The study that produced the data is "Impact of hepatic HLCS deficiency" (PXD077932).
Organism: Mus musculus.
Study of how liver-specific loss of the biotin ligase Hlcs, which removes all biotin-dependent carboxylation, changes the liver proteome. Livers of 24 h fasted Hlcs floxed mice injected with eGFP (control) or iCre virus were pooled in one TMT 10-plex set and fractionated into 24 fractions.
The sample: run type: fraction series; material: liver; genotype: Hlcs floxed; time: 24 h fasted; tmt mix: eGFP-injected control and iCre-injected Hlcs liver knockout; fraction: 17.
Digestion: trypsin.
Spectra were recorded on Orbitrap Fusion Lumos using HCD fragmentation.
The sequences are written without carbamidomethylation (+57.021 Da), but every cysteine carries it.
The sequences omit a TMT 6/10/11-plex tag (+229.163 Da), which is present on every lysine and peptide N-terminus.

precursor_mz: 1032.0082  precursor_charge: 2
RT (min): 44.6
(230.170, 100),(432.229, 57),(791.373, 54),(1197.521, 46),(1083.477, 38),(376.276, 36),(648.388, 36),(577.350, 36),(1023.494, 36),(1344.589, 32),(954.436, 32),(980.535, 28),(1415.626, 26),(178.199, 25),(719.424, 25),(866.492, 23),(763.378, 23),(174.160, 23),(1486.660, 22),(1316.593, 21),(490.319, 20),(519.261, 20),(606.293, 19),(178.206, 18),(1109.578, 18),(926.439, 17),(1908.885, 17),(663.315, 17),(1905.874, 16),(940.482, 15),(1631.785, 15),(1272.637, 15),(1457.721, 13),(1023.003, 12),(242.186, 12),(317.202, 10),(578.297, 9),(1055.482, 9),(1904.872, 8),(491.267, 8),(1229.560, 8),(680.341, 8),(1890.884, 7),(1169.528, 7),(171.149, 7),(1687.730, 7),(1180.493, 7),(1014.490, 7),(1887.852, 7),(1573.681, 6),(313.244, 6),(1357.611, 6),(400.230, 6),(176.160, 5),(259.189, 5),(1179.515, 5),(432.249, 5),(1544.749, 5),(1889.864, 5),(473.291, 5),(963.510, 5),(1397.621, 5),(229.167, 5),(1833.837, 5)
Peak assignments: {"cleaved tag": 230.170, "b2": 432.229, "b6": 791.373, "b9": 1197.521, "b8": 1083.477, "y1": 376.276, "y4": 648.388, "y3": 577.350, "p-NH3++": 1023.494, "b10": 1344.589, "b7": 954.436, "y7": 980.535, "b11": 1415.626, "y5": 719.424, "y6": 866.492, "a6": 763.378, "b12": 1486.660, "a10": 1316.593, "y2": 490.319, "b3": 519.261, "b4": 606.293, "y8": 1109.578, "a7": 926.439, "b5": 663.315, "y13": 1631.785, "y9": 1272.637, "y11": 1457.721, "p-H2O++": 1023.003, "b1": 317.202, "a4": 578.297, "a8": 1055.482, "a3": 491.267, "a9": 1169.528, "b14": 1687.730, "b9-NH3": 1180.493, "b13": 1573.681, "b9-H2O": 1179.515, "y12": 1544.749, "y2-NH3": 473.291, "y7-NH3": 963.510, "b11-H2O": 1397.621}
Peptide call: SDSSGQYENFAASNK (prob. 0.99)
Modifications: only the fixed ones | Theoretical neutral mass: 2062.0009 Da | Organism: Mus musculus | Measured neutral mass: 2062.002 Da